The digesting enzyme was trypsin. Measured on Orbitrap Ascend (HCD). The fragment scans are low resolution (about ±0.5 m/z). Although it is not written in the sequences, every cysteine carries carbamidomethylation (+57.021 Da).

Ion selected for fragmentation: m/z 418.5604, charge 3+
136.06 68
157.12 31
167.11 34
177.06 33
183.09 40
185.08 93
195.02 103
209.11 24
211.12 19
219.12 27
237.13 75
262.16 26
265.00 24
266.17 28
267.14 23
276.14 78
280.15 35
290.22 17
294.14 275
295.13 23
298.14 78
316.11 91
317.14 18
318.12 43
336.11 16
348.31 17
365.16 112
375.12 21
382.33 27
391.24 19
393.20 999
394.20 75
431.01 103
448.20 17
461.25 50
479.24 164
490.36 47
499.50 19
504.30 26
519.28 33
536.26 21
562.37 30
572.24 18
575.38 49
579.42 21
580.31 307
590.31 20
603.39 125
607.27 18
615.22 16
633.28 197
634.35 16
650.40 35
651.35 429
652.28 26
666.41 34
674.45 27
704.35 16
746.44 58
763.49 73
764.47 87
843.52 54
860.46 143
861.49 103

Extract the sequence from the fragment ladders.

With m/z 418.5604 and charge 3+, the precursor has a neutral mass of 1252.659 Da.

Start at 19.018 (water plus a proton) and follow the y series from the C-terminus:
y 185.08: +166.06 = a gap that this step does not resolve
y 316.11: +131.03 = M
y 479.24: +163.13 = Y
y 580.31: +101.07 = T
y 651.35: +71.04 = A
y 764.47: +113.12 = L/I
Remaining mass between the last y ion and MH+: 489.20 = a gap that this step does not resolve

The b series goes from the N-terminus, and its starting value is a proton (1.007):
b2 195.02: +194.01 = a mass that would fit G + H, or P + P
b3 294.14: +99.12 = V
b4 393.20: +99.06 = V
b5 490.36: +97.16 = P
b6 603.39: +113.03 = L/I
b7 674.45: +71.06 = A

So far the sequence reads <194.01>VVPLATYM<166.06>, with masses in place of the unread parts. Each L may be isoleucine.

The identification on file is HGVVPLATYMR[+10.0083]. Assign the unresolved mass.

- HG: calculated 194.080, observed 194.01
- R[+10.0083]: calculated 166.109, observed 166.06
Total: 1252.663 Da calculated, 1252.659 Da from the precursor.

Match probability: 0.99
Interpreted peaks: 393.20 [b4]; 651.35 [y5]; 580.31 [y4]; 294.14 [b3]; 633.28 [y5-H2O]; 479.24 [y3]; 603.39 [b6]; 365.16 [a4]; 195.02 [b2]; 431.01 [y7(2+)]; 185.08 [y1]; 316.11 [y2]; 764.47 [y6]; 276.14 [b3-H2O]; 298.14 [y2-H2O]; 394.20 [b4 M+1]; 136.06 [Y immonium]; 746.44 [y6-H2O]; 490.36 [b5]; 177.06 [b2-H2O]; 562.37 [y4-H2O]; 266.17 [a3]; 674.45 [b7]; 652.28 [y5 M+1]; 634.35 [y5-H2O M+1]